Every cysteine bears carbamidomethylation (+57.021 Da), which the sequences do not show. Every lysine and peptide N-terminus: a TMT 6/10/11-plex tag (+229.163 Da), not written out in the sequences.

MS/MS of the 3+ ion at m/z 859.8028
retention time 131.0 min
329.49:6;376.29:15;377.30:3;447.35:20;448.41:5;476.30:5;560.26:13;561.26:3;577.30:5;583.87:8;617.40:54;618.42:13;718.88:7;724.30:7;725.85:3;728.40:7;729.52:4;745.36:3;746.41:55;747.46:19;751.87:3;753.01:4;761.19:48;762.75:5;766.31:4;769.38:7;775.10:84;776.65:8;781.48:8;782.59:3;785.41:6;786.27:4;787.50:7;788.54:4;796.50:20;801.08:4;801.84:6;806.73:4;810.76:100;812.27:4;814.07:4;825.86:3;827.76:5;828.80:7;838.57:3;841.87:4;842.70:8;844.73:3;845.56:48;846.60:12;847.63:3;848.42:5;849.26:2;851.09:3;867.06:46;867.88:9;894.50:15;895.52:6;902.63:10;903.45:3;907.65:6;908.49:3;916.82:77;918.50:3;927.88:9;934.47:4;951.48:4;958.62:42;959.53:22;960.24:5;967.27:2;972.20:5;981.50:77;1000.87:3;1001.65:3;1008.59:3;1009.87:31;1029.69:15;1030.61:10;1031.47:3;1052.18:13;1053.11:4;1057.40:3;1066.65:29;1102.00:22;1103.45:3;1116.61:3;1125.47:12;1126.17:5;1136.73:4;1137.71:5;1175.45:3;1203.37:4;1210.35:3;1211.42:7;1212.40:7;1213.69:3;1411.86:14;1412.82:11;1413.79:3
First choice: VFTFGIGGQCDHALVEGLAK (confidence 99%)
Modified residues: only the fixed ones; Formula: C111[13C]8H187N27[15N]2O32S; Error: +1.5 ppm; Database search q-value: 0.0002; From protein: Mast cell surface antigen-1 (PAPYR_2747, A0ABQ8UVW8); Protein positions: 400-419; Organism: Paratrimastix pyriformis; Neutral mass: 2576.387 Da; Residues the ladder does not order: C10-D11
Fragment ions:
* 376.29 = y(1) +K
* 447.35 = y(2) +A
* 560.26 = y(3) +L
* 617.40 = y(4) +G
* 746.41 = y(5) +E
* 845.56 = y(6) +V
* 958.62 = y(7) +L
* 1029.69 = y(8) +A
* 583.87 = y(9)^2 +H
* 785.41 = y(12)^2 +QCD
* 814.07 = y(13)^2 +G
* 927.88 = y(16)^2 +GIG
* 1125.47 = y(19)^2 +FTF
* 476.30 = b(2) +VF
* 577.30 = b(3) +T
* 781.48 = b(5) +FG
* 894.50 = b(6) +I
* 951.48 = b(7) +G
* 1008.59 = b(8) +G
* 1136.73 = b(9) +Q
* 775.10 = b(12)^2 +CDH
* 810.76 = b(13)^2 +A
* 867.06 = b(14)^2 +L
* 916.82 = b(15)^2 +V
* 1009.87 = b(17)^2 +EG
* 1102.00 = b(19)^2 +LA
* 377.30 = y(1) 13C
* 561.26 = y(3) 13C
* 618.42 = y(4) 13C
* 747.46 = y(5) 13C
* 782.59 = b(5) 13C
* 846.60 = y(6) 13C
* 895.52 = b(6) 13C
* 959.53 = y(7) 13C
* 1030.61 = y(8) 13C

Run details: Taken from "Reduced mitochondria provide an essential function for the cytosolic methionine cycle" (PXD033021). Origin (species): Paratrimastix pyriformis. Conditions of this sample: material: cells; tmt channels: differential centrifugation subcellular fractions (LOPIT). Digestion was done with trypsin. Mass spectrometer: Orbitrap Fusion. Fragmentation method: CID. MS2 resolution: low (0.5 m/z tolerance).